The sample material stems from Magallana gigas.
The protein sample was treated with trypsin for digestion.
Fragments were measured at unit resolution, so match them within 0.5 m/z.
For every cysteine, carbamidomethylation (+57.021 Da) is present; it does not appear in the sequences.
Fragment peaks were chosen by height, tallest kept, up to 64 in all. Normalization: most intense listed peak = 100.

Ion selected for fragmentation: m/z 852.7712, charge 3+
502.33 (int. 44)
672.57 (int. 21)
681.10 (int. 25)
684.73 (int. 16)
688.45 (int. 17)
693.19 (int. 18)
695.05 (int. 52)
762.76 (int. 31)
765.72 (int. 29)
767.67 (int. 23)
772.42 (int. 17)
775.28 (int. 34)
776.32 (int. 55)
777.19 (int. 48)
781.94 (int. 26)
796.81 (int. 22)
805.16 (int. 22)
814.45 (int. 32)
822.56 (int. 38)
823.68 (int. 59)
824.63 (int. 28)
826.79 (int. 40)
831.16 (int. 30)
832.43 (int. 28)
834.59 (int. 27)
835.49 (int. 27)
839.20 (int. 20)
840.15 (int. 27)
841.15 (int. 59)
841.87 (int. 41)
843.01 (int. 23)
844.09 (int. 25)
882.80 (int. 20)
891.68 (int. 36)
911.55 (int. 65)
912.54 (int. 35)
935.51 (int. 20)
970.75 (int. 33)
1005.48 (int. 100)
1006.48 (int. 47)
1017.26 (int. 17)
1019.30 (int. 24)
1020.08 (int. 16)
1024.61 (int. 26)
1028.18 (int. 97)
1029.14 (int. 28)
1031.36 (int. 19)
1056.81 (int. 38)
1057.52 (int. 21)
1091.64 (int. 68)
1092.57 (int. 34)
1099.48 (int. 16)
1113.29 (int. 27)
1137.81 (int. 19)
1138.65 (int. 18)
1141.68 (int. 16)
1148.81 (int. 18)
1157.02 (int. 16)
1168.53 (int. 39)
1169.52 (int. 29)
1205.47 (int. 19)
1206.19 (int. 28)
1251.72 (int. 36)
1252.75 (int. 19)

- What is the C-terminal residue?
  K, that is, lysine.

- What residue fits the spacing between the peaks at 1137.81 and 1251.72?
  The spacing comes out at 113.91. That corresponds to asparagine (N), residue mass 114.04.

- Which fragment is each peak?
  1005.48 is y10, 1028.18 is b18^2, 911.55 is b8, 823.68 is y15^2, 776.32 is b13^2, 695.05 is b12^2, 1006.48 is y10 iso1, 502.33 is y5, 826.79 is b14^2, 1168.53 is y11, 1056.81 is b19^2, 1251.72 is b11, 891.68 is b15^2, 912.54 is b8 iso1, 775.28 is y8, 970.75 is b17^2, 1169.52 is y11 iso1, 1113.29 is b20^2, 1024.61 is b9, 1137.81 is b10, 1252.75 is b11 iso1, 688.45 is y7

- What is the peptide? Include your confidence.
  RTLPSLQDLINHYTESADGLGQK
Certainty: 0.99
Lower-ranked matches: n/a

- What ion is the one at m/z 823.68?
  That's y15^2 at m/z 823.68, in other words the last 15 residues (LINHYTESADGLGQK), charge 2+.

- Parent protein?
  Tyrosine-protein kinase (A0A8W8LFJ1), residues 216 to 238; it is shared, with other genes numbering 3.

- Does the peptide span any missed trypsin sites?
  1 in total, after R1.